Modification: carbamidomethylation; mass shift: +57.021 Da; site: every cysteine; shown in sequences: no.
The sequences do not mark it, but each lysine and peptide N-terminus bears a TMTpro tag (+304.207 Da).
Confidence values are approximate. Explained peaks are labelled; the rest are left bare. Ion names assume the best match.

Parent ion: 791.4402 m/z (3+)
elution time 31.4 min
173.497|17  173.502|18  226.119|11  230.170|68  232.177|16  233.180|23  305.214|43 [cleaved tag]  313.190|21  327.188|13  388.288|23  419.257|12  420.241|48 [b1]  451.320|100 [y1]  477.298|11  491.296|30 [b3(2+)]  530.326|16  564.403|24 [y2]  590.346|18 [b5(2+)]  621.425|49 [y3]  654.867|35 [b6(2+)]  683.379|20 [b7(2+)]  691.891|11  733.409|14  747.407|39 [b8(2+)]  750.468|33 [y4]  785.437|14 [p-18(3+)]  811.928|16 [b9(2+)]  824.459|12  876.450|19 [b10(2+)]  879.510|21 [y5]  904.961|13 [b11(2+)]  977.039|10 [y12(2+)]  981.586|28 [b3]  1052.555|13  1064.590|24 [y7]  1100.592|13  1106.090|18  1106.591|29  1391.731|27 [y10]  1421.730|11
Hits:
* DKEPTEGQEEGLK | 99%
Calculated monoisotopic mass: 2371.3053 Da
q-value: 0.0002
Taxon: Rattus norvegicus
Precursor neutral mass: 2371.299 Da

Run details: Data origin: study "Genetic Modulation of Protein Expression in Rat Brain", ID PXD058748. The biological source of the sample is Rattus norvegicus. The sample: material: whole brain. Proteins were digested with trypsin. The fragmentation method was HCD, and the measurements were made on Orbitrap Fusion.